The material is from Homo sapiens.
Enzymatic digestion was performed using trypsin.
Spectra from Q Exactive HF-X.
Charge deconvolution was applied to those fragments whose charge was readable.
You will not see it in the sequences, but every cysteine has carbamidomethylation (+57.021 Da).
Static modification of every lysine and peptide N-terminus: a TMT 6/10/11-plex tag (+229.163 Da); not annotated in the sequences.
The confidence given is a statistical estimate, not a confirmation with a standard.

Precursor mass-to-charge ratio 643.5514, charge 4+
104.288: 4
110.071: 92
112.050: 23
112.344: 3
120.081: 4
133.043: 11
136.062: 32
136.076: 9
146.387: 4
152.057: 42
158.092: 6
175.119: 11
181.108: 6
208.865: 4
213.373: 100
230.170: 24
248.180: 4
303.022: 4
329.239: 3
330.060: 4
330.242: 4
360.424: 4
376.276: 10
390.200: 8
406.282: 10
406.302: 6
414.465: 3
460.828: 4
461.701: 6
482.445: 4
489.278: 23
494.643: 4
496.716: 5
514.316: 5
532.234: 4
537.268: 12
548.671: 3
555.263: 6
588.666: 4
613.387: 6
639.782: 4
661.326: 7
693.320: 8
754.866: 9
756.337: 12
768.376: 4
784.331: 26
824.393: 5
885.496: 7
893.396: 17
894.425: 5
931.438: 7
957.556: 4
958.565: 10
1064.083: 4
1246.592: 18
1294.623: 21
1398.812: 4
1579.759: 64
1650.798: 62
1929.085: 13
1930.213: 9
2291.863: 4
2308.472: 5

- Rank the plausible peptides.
  CFSCHAAVDRWQYGDSAVGR (confident)

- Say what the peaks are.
  175.119: y1, 489.278: y5, 661.326: y7, 824.393: y8, 1294.623: y11, 754.866: y13^2, 1579.759: y14, 1650.798: y15, 894.425: y16^2, 390.200: b1, 537.268: b2, 784.331: b4, 496.716: b6^2, 532.234: b7^2, 158.092: y1-NH3, 756.337: a4, 110.071: H immonium, 120.081: F immonium, 133.043: C(cam) immonium, 136.076: Y immonium, 230.170: intact tag

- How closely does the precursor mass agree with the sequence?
  The theoretical value, m/z 643.5509, yields a relative error of +0.7 ppm.

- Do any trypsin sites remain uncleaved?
  Yes, 1: after R10.